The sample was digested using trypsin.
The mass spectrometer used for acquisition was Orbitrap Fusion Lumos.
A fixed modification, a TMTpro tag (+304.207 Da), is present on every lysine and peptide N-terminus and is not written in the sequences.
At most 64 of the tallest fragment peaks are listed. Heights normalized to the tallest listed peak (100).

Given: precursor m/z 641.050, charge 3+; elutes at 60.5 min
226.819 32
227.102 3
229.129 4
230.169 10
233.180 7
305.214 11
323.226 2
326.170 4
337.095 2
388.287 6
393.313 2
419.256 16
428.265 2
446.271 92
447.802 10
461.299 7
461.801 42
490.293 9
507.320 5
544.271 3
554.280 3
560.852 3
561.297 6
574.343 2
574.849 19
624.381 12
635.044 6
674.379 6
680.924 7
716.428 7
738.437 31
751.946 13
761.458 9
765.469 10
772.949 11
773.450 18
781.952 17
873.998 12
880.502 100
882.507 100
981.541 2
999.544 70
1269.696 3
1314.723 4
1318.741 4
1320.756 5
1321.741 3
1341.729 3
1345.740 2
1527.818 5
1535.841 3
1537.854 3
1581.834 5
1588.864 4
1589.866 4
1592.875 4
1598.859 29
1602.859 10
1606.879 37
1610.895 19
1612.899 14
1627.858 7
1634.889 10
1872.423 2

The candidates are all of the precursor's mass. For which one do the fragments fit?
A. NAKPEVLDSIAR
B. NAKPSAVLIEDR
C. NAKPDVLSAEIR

Candidate A: NAKPEVLDSIAR. Matched b and y fragment ions: 15 for A, 6 for B and 6 for C.

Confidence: near certain
What each peak is: [(227.102, "int. PE"), (229.129, "y2-NH3"), (305.214, "tag ion"), (326.170, "int. PEV"), (419.256, "b1"), (428.265, "y4-H2O"), (446.271, "y4"), (461.801, "b3(2+)"), (490.293, "b2"), (544.271, "y5-NH3"), (554.280, "int. PEVLD"), (561.297, "y5"), (574.849, "b5(2+)"), (624.381, "b6(2+)"), (635.044, "precursor-H2O(3+)"), (674.379, "y6"), (680.924, "b7(2+)"), (716.428, "y10(2+)"), (738.437, "b8(2+)"), (751.946, "y11(2+)"), (772.949, "b9-H2O(2+)"), (773.450, "y7"), (781.952, "b9(2+)"), (981.541, "y9-H2O"), (999.544, "y9")]